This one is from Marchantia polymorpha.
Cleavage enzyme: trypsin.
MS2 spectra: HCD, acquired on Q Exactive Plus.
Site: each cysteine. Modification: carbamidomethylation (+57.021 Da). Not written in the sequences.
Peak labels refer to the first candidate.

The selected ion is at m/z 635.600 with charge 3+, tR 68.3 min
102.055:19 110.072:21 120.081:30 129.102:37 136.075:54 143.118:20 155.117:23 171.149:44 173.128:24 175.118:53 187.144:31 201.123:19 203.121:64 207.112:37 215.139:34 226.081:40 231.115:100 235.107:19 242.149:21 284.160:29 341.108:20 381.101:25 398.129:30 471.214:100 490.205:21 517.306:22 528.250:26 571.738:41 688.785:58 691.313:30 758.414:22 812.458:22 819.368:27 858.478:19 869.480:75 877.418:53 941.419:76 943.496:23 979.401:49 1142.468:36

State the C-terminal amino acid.
Arginine (R)

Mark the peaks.
y1 +R at 175.118, y4 +THD at 528.250, y5 +Y at 691.313, y6 +Q at 819.368, y7 +C at 979.401, y7^2+ at 490.205, y8 +Y at 1142.468, y8^2+ at 571.738, y10^2+ +SF at 688.785, b2-H2O at 226.081, b3-H2O at 341.108, b4-H2O at 398.129, a1 at 102.055, Imm-H at 110.072, Imm-F at 120.081, Imm-Y at 136.075

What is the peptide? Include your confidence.
ENDGISFYCQYTHDR - confident

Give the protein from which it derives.
Fiber protein Fb34 (AXG93_1765s1000, A0A176VHD5), residues 36 to 50.